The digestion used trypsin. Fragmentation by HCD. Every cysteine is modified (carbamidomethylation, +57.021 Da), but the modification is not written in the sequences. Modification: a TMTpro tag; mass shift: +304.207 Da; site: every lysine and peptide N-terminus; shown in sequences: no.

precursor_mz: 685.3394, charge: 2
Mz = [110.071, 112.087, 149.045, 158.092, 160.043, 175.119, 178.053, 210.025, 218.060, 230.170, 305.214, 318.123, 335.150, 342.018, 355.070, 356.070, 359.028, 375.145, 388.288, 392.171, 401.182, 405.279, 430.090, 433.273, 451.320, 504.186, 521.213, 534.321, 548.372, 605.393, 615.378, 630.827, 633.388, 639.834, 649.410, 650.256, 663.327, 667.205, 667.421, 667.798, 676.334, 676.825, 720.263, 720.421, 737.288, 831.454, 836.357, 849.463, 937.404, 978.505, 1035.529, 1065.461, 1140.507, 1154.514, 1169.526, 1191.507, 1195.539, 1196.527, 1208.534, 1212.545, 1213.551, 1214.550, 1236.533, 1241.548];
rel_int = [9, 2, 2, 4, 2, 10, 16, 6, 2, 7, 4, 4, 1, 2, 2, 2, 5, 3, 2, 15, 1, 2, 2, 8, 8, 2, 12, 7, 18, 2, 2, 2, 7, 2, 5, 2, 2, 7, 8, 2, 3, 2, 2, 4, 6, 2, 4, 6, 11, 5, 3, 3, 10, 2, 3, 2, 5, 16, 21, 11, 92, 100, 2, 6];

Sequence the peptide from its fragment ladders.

The precursor at m/z 685.3394 with charge 2+ has a neutral mass of 1368.664 Da.

y series (read from the C-terminus; start 19.018, water plus a proton):
y1 175.119: +156.101 = R
y2 335.150: +160.031 = C(+57.02)
y3 392.171: +57.021 = G
y4 521.213: +129.042 = E
y5 650.256: +129.043 = E
y6 737.288: +87.032 = S
y7 836.357: +99.069 = V
y8 937.404: +101.047 = T
What is left from the last y ion to MH+: 432.27 = Q with the terminal +304.21

Beginning at a proton (1.007), read the b ions from the N-terminus:
b1 433.273: +432.266 = Q with the terminal +304.21
b2 534.321: +101.048 = T
b3 633.388: +99.067 = V
b4 720.421: +87.033 = S
b5 849.463: +129.042 = E
b6 978.505: +129.042 = E
b7 1035.529: +57.024 = G
Interval from the last b ion to the full peptide (MH+ less H2O): 316.13 = a gap that may be C(+57.02) + R (this step gives no order)

matched_peptide = QTVSEEGCR; calculated_mass = 1368.663 Da.

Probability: 99%
Annotation: 112.087 -> immonium R-NH3; 158.092 -> y(1)-NH3; 175.119 -> y(1); 305.214 -> intact tag; 318.123 -> y(2)-NH3; 335.150 -> y(2); 375.145 -> y(3)-NH3; 392.171 -> y(3); 405.279 -> a(1); 433.273 -> b(1); 504.186 -> y(4)-NH3; 521.213 -> y(4); 534.321 -> b(2); 605.393 -> a(3); 615.378 -> b(3)-H2O; 633.388 -> b(3); 650.256 -> y(5); 676.334 -> precursor-H2O++; 676.825 -> precursor-NH3++; 720.263 -> y(6)-NH3; 720.421 -> b(4); 737.288 -> y(6); 831.454 -> b(5)-H2O; 836.357 -> y(7); 849.463 -> b(5); 937.404 -> y(8); 978.505 -> b(6); 1035.529 -> b(7)